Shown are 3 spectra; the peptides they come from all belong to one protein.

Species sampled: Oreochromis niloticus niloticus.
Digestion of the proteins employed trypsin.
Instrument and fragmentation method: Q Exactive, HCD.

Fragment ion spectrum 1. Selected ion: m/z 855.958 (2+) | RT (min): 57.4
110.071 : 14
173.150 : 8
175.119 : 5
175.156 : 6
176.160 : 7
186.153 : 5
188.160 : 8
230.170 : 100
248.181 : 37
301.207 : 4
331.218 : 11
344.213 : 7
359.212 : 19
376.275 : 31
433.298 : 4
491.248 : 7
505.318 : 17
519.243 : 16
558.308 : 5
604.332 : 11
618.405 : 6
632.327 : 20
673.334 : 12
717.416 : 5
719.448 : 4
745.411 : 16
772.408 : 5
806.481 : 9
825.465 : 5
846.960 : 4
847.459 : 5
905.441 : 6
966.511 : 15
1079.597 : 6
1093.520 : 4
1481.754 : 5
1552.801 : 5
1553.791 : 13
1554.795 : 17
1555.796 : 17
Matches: {"[+229.1629]-EC[+57.0215]LIC[+57.0215]STIEK[+229.1629]": "99%"}
Marked peaks:
m/z 230.170: intact tag
m/z 376.275: y1
m/z 632.327: b3
m/z 359.212: b1
m/z 505.318: y2
m/z 745.411: b4
m/z 519.243: b2
m/z 966.511: y6
m/z 604.332: a3
m/z 331.218: a1
m/z 806.481: y5
m/z 491.248: a2
m/z 1079.597: y7
m/z 905.441: b5
m/z 618.405: y3
m/z 717.416: a4
m/z 847.459: precursor-H2O 2+ 13C
m/z 1093.520: b7
m/z 846.960: precursor-H2O 2+
m/z 719.448: y4

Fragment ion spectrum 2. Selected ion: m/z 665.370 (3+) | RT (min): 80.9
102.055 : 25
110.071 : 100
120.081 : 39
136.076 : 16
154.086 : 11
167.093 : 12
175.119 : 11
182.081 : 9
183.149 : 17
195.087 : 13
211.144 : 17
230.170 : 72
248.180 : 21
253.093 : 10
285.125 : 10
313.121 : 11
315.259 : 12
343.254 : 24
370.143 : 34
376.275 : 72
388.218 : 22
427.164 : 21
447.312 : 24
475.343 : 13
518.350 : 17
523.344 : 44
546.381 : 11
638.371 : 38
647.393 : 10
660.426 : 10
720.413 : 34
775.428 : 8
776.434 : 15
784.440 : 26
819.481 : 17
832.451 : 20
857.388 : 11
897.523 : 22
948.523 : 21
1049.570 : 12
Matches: {"[+229.1629]-IFTEVETLGHDFK[+229.1629]": "99%"}
Marked peaks:
m/z 110.071: immonium H
m/z 376.275: y1
m/z 230.170: intact tag
m/z 523.344: y2
m/z 120.081: immonium F
m/z 638.371: y3
m/z 720.413: b4
m/z 102.055: immonium E
m/z 343.254: b1
m/z 388.218: y4 2+
m/z 948.523: b6
m/z 832.451: y5
m/z 819.481: b5
m/z 195.087: internal GH
m/z 315.259: a1
m/z 1049.570: b7
m/z 167.093: internal GH-CO
m/z 253.093: internal HD
m/z 775.428: y4

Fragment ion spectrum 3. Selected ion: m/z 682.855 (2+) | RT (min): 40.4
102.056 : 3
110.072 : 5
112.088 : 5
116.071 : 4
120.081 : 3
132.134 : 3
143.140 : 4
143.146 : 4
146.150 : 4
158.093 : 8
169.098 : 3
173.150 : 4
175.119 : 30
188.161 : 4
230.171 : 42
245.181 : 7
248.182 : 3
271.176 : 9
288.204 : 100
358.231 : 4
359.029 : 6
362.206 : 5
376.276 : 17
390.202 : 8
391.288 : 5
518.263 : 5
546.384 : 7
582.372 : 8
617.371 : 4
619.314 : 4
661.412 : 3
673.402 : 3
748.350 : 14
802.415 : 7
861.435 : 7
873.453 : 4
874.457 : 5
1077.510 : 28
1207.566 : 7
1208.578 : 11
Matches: {"[+229.1629]-C[+57.0215]QTELTDLR": "99%"}
Marked peaks:
m/z 288.204: y2
m/z 230.171: intact tag
m/z 175.119: y1
m/z 1077.510: b7
m/z 748.350: b4
m/z 271.176: y2-NH3
m/z 390.202: b1
m/z 158.093: y1-NH3
m/z 861.435: b5
m/z 362.206: a1
m/z 112.088: immonium R-NH3
m/z 518.263: b2
m/z 619.314: b3
m/z 102.056: immonium E

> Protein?
Elastin microfibril interfacer 1a (emilin1a, I3IYD9).

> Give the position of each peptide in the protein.
IFTEVETLGHDFK (535-547), ECLICSTIEK (548-557), CQTELTDLR (573-581).

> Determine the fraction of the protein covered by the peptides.
A total of 32 of 1023 residues (3%).